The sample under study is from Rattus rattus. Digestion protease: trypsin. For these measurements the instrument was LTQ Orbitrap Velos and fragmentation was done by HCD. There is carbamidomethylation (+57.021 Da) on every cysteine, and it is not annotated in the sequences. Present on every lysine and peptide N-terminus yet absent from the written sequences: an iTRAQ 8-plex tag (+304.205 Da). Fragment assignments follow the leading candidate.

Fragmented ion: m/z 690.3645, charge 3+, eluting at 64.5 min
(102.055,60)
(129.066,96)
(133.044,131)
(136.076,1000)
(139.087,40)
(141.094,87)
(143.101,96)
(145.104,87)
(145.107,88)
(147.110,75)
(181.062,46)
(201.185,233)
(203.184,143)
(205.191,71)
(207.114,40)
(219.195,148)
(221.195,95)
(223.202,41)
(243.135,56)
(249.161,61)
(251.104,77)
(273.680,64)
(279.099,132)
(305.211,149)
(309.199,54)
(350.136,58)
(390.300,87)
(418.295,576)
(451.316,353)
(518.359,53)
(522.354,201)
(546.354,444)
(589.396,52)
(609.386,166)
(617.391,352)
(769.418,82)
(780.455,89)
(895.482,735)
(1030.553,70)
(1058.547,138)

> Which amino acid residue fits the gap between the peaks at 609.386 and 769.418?
Measured gap 160.032 versus residue mass 160.031: a match to cysteine (C) with carbamidomethylation.

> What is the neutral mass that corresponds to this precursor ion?
It comes to 2068.072 Da, via (m/z − 1.00728) × 3.

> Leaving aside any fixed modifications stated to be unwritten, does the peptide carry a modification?
No reportable modification.

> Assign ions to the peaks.
Imm-E at 102.055, Imm-C(cam) at 133.044, Imm-Y at 136.076, int LE at 243.135, int YD-28 at 251.104, int YD at 279.099, whole tag at 305.211, int AYD at 350.136, a1 at 390.300, b1 at 418.295, y1 at 451.316, a2 at 518.359, y2 at 522.354, b2 at 546.354, a3 at 589.396, y3 at 609.386, b3 at 617.391, y4 at 769.418, b4 at 780.455, b5 at 895.482, a6 at 1030.553, b6 at 1058.547

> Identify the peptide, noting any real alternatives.
IQAYDYLECSAK
P(correct): 0.99

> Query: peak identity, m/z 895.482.
m/z 895.482: b5, the first 5 residues (IQAYD), charge 1+.

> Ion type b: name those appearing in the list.
b1, b2, b3, b4, b5 and b6.

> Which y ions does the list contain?
y1, y2, y3 and y4.